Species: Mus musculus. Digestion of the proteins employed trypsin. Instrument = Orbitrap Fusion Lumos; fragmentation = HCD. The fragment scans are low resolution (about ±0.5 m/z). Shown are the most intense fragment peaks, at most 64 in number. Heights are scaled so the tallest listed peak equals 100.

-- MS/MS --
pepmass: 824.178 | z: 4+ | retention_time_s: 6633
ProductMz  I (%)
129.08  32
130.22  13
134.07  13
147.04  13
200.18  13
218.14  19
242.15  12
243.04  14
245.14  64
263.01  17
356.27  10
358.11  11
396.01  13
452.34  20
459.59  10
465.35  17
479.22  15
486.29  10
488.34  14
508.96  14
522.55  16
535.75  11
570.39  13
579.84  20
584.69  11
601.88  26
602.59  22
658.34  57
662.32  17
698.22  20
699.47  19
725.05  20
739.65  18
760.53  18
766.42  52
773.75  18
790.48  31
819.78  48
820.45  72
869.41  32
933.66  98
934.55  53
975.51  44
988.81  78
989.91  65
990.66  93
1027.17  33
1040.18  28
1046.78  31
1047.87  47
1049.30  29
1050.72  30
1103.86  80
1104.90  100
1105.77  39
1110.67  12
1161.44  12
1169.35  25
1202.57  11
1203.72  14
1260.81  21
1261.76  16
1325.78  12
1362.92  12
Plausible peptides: no confident match